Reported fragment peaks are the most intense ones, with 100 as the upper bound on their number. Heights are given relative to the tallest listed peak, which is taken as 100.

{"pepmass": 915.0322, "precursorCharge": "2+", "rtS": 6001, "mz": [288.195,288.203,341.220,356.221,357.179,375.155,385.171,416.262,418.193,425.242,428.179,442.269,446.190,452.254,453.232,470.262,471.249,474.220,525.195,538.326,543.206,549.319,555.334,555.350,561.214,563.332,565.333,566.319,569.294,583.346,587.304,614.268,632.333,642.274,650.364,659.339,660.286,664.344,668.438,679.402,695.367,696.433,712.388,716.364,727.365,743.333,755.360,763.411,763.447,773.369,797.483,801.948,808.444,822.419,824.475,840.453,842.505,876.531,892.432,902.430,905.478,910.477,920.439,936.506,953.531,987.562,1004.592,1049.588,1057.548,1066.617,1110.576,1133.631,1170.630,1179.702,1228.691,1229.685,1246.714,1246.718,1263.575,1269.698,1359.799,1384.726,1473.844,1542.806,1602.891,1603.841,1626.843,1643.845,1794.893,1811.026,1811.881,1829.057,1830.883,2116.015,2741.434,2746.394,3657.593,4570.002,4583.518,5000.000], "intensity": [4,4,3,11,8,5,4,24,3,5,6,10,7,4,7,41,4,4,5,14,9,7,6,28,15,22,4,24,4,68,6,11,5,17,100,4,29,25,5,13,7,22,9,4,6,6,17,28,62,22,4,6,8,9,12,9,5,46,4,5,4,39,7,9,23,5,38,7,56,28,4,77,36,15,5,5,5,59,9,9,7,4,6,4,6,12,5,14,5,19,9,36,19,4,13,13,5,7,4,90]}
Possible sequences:
1. LIENIIEQLISFQIR: 99%
Matched intensity: 50%
Bond coverage: 12 of 14
Protein: Uncharacterized protein (XAT740_LOCUS44376, A0A815YEP4)
Neutral mass: 1828.050 Da
Ion assignments: 288.203 [y2+] | 341.220 [int NII] | 356.221 [b3+] | 357.179 [int IEN] | 416.262 [y3+] | 442.269 [a4+] | 452.254 [b4-H2O+] | 453.232 [b4-NH3+] | 470.262 [b4+] | 555.350 [a5+] | 563.332 [y4+] | 565.333 [b5-H2O+] | 566.319 [b5-NH3+] | 583.346 [b5+] | 650.364 [y5+] | 668.438 [a6+] | 679.402 [b6-NH3+] | 696.433 [b6+] | 763.447 [y6+] | 801.948 [y13++] | 808.444 [b7-NH3+] | 876.531 [y7+] | 936.506 [b8-NH3+] | 953.531 [b8+] | 987.562 [y8-NH3+] | 1004.592 [y8+] | 1049.588 [b9-NH3+] | 1066.617 [b9+] | 1133.631 [y9+] | 1179.702 [b10+] | 1229.685 [y10-NH3+] | 1246.714 [y10+] | 1359.799 [y11+] | 1473.844 [y12+] | 1602.891 [y13+] | 1829.057 [precursor+]

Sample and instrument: The sample material stems from Adineta vaga. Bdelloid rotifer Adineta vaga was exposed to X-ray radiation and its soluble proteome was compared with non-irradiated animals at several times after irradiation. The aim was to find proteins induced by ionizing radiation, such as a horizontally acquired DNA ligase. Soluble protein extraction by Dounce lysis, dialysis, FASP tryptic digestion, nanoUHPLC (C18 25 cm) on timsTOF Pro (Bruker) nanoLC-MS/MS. Recorded for this sample: material: whole animal soluble protein extract. For digestion, trypsin was used. These spectra were measured on timsTOF Pro.